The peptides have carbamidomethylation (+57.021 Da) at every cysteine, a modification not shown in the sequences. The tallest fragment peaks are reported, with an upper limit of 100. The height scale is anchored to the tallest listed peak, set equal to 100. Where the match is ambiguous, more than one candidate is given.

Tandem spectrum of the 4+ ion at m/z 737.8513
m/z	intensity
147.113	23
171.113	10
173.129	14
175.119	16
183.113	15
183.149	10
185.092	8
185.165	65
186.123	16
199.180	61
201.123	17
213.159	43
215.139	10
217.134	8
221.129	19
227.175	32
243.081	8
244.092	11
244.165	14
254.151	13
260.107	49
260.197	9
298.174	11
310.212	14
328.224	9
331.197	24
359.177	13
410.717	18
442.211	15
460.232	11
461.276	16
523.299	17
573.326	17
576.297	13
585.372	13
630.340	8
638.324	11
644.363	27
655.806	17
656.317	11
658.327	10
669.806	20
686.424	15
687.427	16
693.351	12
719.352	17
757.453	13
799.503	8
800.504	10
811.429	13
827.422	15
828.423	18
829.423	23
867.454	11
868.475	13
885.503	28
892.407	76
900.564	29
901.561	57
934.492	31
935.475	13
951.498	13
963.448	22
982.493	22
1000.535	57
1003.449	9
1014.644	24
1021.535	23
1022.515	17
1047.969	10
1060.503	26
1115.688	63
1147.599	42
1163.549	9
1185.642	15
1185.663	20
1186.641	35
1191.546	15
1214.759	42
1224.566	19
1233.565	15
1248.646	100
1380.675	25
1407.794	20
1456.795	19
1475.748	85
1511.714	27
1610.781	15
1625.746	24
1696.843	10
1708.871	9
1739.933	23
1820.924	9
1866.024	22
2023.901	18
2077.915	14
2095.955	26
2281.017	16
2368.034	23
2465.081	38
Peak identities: 147.113 -> y1 +K | 260.197 -> y2 +L | 461.276 -> y4 +NS | 576.297 -> y5 +D | 867.454 -> y7 +KY | 982.493 -> y8 +D | 1224.566 -> y10 +NQ | 1380.675 -> y12 +GV | 1511.714 -> y13 +M | 1610.781 -> y14 +V | 2281.017 -> y20 | 2368.034 -> y21 +S | 2465.081 -> y22 +P | 213.159 -> b2 +VI | 892.407 -> b9 | 963.448 -> b10 +A | 1060.503 -> b11 +P | 1191.546 -> b12 +M | 1625.746 -> b16 | 185.165 -> a2 | 1163.549 -> a12
ID: VIISAPSADAPMFVMGVNQDKYDNSLK, carrying a calcium ion in place of two protons (+37.947 Da) at an undetermined site
Match probability: 90%

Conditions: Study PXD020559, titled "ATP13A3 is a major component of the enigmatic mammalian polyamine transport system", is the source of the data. Organism: Cricetulus griseus. Sample details: strain: CHO cells; material: cells; extract: membrane fraction. Proteins were proteolysed with trypsin. Spectra were acquired on Q Exactive HF. Charge deconvolution was applied to those fragments whose charge was readable.